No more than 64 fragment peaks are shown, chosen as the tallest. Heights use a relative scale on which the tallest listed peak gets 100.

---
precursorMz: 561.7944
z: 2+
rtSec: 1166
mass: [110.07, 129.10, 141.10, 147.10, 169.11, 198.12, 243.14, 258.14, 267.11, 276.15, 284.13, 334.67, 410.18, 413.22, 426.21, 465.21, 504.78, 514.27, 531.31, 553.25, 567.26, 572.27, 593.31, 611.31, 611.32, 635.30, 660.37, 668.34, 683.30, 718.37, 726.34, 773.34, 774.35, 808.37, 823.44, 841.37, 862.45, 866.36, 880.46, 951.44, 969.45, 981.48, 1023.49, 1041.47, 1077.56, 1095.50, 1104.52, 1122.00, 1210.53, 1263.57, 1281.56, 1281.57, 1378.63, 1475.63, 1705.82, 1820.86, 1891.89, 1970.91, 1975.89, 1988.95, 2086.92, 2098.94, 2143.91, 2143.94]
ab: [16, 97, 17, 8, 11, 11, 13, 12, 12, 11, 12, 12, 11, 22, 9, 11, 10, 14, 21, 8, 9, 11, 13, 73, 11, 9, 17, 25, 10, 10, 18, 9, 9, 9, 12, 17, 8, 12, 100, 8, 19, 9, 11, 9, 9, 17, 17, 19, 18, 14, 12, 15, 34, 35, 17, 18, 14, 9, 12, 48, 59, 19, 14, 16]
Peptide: no peptide assigned

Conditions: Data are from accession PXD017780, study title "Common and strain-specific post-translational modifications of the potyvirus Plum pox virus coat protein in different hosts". Enzymatic digestion was performed using trypsin. Instrument = TripleTOF 5600.